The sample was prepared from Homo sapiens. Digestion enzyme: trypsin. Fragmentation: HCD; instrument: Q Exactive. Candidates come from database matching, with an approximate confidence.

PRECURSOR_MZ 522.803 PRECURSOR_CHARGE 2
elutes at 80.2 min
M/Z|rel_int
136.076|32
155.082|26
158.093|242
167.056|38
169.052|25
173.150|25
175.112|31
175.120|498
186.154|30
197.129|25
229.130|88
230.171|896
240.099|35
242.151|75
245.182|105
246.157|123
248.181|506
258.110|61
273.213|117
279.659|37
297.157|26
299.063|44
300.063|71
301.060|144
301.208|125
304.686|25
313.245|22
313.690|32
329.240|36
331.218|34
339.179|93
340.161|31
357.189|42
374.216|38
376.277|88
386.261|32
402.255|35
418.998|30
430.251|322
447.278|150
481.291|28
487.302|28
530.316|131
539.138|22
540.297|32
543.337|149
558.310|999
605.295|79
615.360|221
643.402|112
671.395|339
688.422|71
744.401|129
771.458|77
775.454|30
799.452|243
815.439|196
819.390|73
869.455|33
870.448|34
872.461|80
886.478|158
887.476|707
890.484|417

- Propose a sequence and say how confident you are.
  (tmt)-AEQIQAR
Match probability: 0.99
Alternatives: none found

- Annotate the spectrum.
    558.310 b_3
  230.171 tag ion
  175.120 y_1
  671.395 b_4
  430.251 b_2
  799.452 b_5
  158.093 y_1-NH3
  615.360 y_5
  530.316 a_3
  744.401 y_6
  301.208 b_1
  246.157 y_2
  273.213 a_1
  643.402 a_4
  229.130 y_2-NH3
  771.458 a_5
  242.151 int(QI)
  258.110 int(EQ)
  357.189 y_3-NH3
  374.216 y_3
  402.255 a_2
  240.099 int(EQ-H2O)
  540.297 b_3-H2O
  487.302 y_4

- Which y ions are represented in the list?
  y1, y2, y3, y4, y5 and y6.